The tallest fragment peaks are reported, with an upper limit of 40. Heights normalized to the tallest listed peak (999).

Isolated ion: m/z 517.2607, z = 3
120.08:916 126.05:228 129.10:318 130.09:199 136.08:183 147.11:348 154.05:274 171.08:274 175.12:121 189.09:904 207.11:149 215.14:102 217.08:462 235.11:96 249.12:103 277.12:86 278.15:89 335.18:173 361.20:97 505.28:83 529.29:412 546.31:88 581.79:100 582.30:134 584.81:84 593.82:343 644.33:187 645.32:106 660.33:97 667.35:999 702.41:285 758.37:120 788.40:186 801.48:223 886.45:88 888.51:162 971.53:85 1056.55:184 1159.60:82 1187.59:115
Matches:
1. SEFELRPGEGIGMK (0.99)
Modified residues: none
Elemental formula: C67H108N18O22S
Calculated monoisotopic mass: 1548.7606 Da
Error: -0.2 ppm
Intensity explained: 62%
Backbone bonds with an ion: 8 of 13
Species: Dicentrarchus labrax
Marked peaks:
120.08 916 immonium F
126.05 228 unknown
129.10 318 y1-H2O
130.09 199 y1-NH3
136.08 183 unknown
147.11 348 y1
154.05 274 unknown
171.08 274 unknown
175.12 121 unknown
189.09 904 a2
207.11 149 unknown
215.14 102 unknown
217.08 462 b2
235.11 96 unknown
249.12 103 int. EF-CO
277.12 86 int. EF
278.15 89 y2
335.18 173 y3
361.20 97 unknown
505.28 83 y5
529.29 412 y10²⁺
546.31 88 int. FELR
581.79 100 unknown
582.30 134 unknown
584.81 84 y11-H2O²⁺
593.82 343 y11²⁺
644.33 187 unknown
645.32 106 unknown
660.33 97 unknown
667.35 999 y12²⁺
702.41 285 unknown
758.37 120 unknown
788.40 186 y8
801.48 223 unknown
886.45 88 unknown
888.51 162 unknown
971.53 85 unknown
1056.55 184 unknown
1159.60 82 unknown
1187.59 115 unknown

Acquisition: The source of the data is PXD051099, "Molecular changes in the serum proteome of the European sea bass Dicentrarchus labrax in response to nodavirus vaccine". Biological source: Dicentrarchus labrax. Experimental condition: material: blood serum. Protease: trypsin. MS/MS acquired on Orbitrap Exploris 480.